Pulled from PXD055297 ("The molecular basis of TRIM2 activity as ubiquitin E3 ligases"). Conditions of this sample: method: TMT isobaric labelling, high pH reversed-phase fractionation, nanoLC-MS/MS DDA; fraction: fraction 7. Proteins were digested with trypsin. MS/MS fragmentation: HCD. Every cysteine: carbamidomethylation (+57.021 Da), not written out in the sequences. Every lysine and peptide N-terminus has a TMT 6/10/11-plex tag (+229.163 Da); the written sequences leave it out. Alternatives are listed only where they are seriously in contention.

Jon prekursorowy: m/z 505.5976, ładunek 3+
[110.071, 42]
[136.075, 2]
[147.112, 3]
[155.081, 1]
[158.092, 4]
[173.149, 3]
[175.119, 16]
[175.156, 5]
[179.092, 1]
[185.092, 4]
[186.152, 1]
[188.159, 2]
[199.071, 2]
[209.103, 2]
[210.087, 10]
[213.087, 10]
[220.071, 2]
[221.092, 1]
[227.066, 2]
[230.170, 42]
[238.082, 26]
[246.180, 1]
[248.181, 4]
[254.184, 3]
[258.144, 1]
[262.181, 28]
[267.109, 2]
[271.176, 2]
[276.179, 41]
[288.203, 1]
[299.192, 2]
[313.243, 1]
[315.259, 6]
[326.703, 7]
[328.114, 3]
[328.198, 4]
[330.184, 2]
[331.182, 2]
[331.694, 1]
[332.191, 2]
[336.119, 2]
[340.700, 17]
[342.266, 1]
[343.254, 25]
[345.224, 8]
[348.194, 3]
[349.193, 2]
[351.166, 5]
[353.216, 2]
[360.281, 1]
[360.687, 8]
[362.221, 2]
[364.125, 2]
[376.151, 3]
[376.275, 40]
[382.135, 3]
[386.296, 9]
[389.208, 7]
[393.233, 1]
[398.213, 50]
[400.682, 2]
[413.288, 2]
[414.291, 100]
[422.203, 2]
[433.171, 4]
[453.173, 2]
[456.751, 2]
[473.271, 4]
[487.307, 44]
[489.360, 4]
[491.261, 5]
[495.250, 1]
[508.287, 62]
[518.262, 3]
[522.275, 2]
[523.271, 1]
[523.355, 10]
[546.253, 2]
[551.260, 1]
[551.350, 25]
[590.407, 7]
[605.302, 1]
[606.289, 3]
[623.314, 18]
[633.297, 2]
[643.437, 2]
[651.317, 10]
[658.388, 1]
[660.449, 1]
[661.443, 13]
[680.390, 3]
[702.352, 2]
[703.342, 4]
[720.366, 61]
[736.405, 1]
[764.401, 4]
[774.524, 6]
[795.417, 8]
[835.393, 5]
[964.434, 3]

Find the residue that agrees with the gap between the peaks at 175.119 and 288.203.
The peaks are 113.084 apart, matching leucine or isoleucine (L/I) with residue mass 113.084.

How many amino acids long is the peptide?
11 residues in total.

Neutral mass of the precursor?
Subtract 1.00728 from the m/z and multiply the result by 3: 1513.771 Da.

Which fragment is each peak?
414.291 = b2, 508.287 = y4, 720.366 = y6, 398.213 = b5++, 230.170 = cleaved tag, 110.071 = imm(H), 276.179 = b3++, 343.254 = b1, 551.350 = b3, 623.314 = y5, 340.700 = b4++, 175.119 = y1, 213.087 = int(DP), 523.355 = a3, 386.296 = a2, 795.417 = b5, 345.224 = y3, 360.687 = y6++, 389.208 = b5-H2O++, 315.259 = a1, 835.393 = y7, 491.261 = y4-NH3, 158.092 = y1-NH3, 185.092 = int(DP-CO), 703.342 = y6-NH3, 433.171 = int(PDYG), 328.198 = y3-NH3, 680.390 = b4, 382.135 = int(HED), 964.434 = y8, 376.151 = int(PDY), 328.114 = int(DPD), 606.289 = y5-NH3, 271.176 = y2-NH3, 364.125 = int(HED-H2O), 209.103 = int(AH), 336.119 = int(DYG), 453.173 = int(AHED), 546.253 = int(PDYGL), 702.352 = y6-H2O, 136.075 = imm(Y), 267.109 = int(HE), 605.302 = y5-H2O, 288.203 = y2, 221.092 = int(YG), 331.694 = b4-H2O++, 495.250 = b7-H2O++

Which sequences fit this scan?
1) LAHEDPDYGLR, 99%

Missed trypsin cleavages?
It has none.

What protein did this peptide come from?
Catalase (CAT, P00432, Bos taurus), residues 253 to 263.

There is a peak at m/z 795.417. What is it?
m/z 795.417 is labelled b5, which refers to the first 5 residues (LAHED), charge 1+.

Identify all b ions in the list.
b1, b2, b3, b4 and b5.